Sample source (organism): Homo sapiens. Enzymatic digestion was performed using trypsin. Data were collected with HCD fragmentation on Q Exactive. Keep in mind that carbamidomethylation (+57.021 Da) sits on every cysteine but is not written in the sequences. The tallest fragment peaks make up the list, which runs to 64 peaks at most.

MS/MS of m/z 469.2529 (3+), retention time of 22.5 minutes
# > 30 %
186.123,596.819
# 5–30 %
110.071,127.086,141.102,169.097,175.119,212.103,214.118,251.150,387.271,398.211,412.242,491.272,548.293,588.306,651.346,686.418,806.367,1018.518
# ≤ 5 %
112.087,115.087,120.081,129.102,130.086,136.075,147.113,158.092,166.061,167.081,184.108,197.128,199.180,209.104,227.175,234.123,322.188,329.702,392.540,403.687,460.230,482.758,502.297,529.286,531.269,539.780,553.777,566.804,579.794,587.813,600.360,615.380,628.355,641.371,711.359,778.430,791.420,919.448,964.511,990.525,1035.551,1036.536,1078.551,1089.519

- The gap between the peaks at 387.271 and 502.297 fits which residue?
  A difference of 115.026 is observed; it matches aspartate (D), residue mass 115.027.

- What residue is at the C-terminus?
  R, arginine.

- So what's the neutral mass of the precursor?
  Neutral mass: 1404.737 Da; formula: (m/z − 1.00728) × 3.

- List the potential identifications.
  NVPNWHRDLVR [secure, 99%]

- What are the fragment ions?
  175.12 = y1 | 387.27 = y3 | 502.30 = y4 | 329.70 = y5 2+ | 491.27 = y7 2+ | 548.29 = y8 2+ | 596.82 = y9 2+ | 214.12 = b2 | 158.09 = y1-NH3 | 641.37 = y5-NH3 | 778.43 = y6-NH3 | 964.51 = y7-NH3 | 482.76 = y7-NH3 2+ | 1078.55 = y8-NH3 | 539.78 = y8-NH3 2+ | 587.81 = y9-H2O 2+ | 588.31 = y9-NH3 2+ | 186.12 = a2 | 184.11 = PN-CO internal | 197.13 = VP internal | 212.10 = PN internal | 806.37 = PNWHRD internal | 110.07 = immonium H | 112.09 = immonium R-NH3

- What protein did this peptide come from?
  GTP-binding nuclear protein Ran (RAN, P62826), residues 100 to 110.